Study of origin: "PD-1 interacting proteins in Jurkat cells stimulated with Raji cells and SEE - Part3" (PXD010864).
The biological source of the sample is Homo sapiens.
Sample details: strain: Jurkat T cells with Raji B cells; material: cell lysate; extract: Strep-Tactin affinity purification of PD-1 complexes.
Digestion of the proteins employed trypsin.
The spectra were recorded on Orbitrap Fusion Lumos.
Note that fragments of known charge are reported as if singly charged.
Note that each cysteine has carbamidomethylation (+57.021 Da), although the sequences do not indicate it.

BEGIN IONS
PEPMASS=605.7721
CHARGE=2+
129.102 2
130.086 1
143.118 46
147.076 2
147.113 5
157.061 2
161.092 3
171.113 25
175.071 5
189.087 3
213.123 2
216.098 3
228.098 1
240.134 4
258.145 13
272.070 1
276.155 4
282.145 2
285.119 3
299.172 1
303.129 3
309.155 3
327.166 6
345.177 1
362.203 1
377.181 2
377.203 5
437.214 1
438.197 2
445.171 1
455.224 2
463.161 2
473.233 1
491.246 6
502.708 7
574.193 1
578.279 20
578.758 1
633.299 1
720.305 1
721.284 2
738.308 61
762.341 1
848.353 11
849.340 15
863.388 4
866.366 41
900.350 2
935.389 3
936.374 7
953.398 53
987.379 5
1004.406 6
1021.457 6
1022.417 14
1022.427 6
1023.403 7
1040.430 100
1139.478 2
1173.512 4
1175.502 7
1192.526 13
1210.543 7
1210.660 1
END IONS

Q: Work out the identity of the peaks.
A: y1+ +K at 147.11, y2+ +E at 276.16, y3+ +T at 377.20, y4+ +N at 491.25, y5+ +S at 578.28, y6+ +C at 738.31, y7+ +Q at 866.37, y8+ +S at 953.40, y9+ +S at 1040.43, b2+ +GL at 171.11, b3+ +S at 258.15, b4+ +S at 345.18, b5+ +Q at 473.23, b7+ +CS at 720.31, b9+ +NT at 935.39, y1-H2O+ at 129.10, y1-NH3+ at 130.09, y6-NH3+ at 721.28, y7-H2O+ at 848.35, y7-NH3+ at 849.34, y8-NH3+ at 936.37, y9-H2O+ at 1022.42, y9-NH3+ at 1023.40, b3-H2O+ at 240.13, b4-H2O+ at 327.17, b5-H2O+ at 455.22, a2+ at 143.12, precursor+ at 1210.54, internal SS-CO at 147.08, internal SS-H2O at 157.06, internal SS at 175.07, internal SQ at 216.10, internal SSQ-H2O at 285.12, internal SSQ at 303.13, internal SSQC at 463.16

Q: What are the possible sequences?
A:
1. GLSSQCSNTEK [99%]

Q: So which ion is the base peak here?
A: At m/z 1040.430 the ion is y9+, which denotes the last 9 residues (SSQCSNTEK), charge 1+.

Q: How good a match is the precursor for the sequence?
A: Taking 605.7721 as the calculated m/z, the error equals +0.1 ppm.